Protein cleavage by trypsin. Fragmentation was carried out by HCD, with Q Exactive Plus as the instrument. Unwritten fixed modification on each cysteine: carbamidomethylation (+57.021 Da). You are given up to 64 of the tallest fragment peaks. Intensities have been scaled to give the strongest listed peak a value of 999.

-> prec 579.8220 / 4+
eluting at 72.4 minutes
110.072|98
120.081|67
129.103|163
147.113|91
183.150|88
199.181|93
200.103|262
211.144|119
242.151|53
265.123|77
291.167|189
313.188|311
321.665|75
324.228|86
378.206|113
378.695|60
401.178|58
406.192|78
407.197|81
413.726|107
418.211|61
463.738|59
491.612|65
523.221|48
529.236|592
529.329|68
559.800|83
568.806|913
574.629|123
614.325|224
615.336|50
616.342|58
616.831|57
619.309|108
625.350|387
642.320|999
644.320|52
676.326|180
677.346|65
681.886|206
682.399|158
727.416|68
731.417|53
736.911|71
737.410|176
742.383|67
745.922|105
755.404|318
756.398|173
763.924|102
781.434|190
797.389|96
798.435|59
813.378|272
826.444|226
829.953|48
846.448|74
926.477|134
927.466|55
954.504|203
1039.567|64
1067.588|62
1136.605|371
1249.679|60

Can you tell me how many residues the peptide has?
Its length is 21 residues.

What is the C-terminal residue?
That is lysine (K).

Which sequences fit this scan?
RDEQILAQLLPLLHGNVN(deam)GSK (near certain, 98%)

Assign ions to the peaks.
b5 (642.320), y11++ (568.806), b4 (529.236), y12++ (625.350), y11 (1136.605), b6 (755.404), internal-LAQ (313.188), y8 (813.378), internal-AQ (200.103), b7 (826.444), a5 (614.325), y13++ (681.886), b8 (954.504), y15++ (781.434), y3 (291.167), y7 (676.326), y14-NH3++ (737.410), y1-H2O (129.103), y9 (926.477), internal-LP (211.144), b6++ (378.206), y6 (619.309), b7++ (413.726), y14++ (745.922), imm(H) (110.072), y1 (147.113), internal-LP-CO (183.150), internal-LLP (324.228), y11-H2O++ (559.800), y8++ (407.197), y4 (406.192), b4++ (265.123), b5++ (321.665), y14-H2O++ (736.911), a6 (727.416), y10 (1039.567), b9 (1067.588), y12 (1249.679), y9++ (463.738), y12-H2O++ (616.342), b3 (401.178), y12-NH3++ (616.831), internal-QI (242.151)

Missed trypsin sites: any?
Yes; the enzyme missed 1, after R1.

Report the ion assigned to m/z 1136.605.
m/z 1136.605: y11, the last 11 residues (PLLHGNVNGSK), charge 1+.

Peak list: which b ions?
b3, b4, b5, b6, b7, b8 and b9.